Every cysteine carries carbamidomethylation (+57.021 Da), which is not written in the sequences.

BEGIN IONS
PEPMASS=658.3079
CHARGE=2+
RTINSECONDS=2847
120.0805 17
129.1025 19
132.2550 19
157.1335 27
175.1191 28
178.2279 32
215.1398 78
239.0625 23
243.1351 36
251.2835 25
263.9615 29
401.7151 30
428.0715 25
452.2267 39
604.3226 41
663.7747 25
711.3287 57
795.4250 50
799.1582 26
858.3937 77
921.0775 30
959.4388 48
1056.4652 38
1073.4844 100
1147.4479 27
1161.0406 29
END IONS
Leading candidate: IENTFCVYNR
Est. probability: 99%
Chemical formula: C57H86N16O18S
Calculated mass: 1314.6027 Da
Mass error: -1.1 ppm
Matched intensity: 53%
Bonds covered: 6 of 9
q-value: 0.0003
Protein match: Gamma-tubulin complex component, putative (PBANKA_0834300, A0A509AP90)
Residues: 397-406
Assignments: 175.12 (y1), 452.23 (y3), 711.33 (y5), 858.39 (y6), 959.44 (y7), 1073.48 (y8), 243.14 (b2), 1056.47 (y8-NH3), 215.14 (a2), 120.08 (immonium F)

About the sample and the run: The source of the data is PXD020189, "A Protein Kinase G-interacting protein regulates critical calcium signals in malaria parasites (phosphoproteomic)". Sample from Plasmodium berghei ANKA. Sample conditions: strain: ANKA. Peptides were produced with trypsin as the protease. Tandem mass spectra were obtained on Orbitrap Fusion Lumos.